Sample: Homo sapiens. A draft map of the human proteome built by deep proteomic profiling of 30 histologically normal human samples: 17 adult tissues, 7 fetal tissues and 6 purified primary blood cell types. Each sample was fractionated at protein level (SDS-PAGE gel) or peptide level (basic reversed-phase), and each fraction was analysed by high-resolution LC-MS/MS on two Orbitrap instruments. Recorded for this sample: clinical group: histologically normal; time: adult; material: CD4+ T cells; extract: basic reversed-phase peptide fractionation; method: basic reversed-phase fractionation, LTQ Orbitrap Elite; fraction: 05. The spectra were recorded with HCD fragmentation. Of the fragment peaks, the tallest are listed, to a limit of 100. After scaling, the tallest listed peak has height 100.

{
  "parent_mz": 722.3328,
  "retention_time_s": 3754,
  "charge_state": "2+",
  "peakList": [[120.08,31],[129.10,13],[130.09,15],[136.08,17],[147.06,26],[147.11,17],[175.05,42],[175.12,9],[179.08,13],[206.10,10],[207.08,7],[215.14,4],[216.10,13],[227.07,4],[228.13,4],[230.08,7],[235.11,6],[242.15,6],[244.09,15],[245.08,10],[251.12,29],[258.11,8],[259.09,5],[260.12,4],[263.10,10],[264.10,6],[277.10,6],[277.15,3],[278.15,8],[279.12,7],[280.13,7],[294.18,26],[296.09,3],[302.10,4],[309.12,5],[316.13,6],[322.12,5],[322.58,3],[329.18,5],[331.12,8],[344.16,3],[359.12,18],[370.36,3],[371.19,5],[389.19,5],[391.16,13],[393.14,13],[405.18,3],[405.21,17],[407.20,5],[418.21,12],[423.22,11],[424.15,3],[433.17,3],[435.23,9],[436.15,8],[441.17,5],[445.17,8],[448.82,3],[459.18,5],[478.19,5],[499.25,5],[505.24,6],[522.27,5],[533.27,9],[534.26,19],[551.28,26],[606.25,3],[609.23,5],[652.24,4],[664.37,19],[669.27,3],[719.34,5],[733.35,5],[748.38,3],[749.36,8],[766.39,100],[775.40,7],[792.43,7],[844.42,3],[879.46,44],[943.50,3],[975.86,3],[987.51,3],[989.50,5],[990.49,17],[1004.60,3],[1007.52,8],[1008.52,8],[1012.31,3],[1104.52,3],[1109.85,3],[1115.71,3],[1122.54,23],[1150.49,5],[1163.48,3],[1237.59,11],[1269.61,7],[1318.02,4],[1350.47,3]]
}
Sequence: (+43.01)-MFDQSQIQEFK (very strong)
Mods: carbamylation on the N-terminus | Chemical formula: C63H94N16O21S | Precursor mass error: +0.7 ppm | Cleavages seen: 10 of 10 | Precursor neutral mass: 1442.651 Da | Order not fixed by the main ion series: none
Matched peaks:
  147.11 y1
  294.18 y2
  423.22 y3
  551.28 y4
  664.37 y5
  792.43 y6
  879.46 y7
  1007.52 y8
  1122.54 y9
  1269.61 y10
  175.05 b1
  322.12 b2
  652.24 b5
  1150.49 b9
  129.10 y1-H2O
  130.09 y1-NH3
  277.15 y2-NH3
  405.21 y3-H2O
  533.27 y4-H2O
  534.26 y4-NH3
  775.40 y6-NH3
  989.50 y8-H2O
  990.49 y8-NH3
  147.06 a1
  216.10 internal QS
  235.11 internal FD-CO
  242.15 internal QI
  244.09 internal DQ
  258.11 internal QE
  263.10 internal FD
  329.18 internal SQI
  331.12 internal DQS
  344.16 internal QSQ
  371.19 internal IQE
  391.16 internal FDQ
  405.18 internal QEF
  459.18 internal DQSQ
  478.19 internal FDQS
  499.25 internal QIQE
  120.08 Imm-F
  1008.52 y8 iso1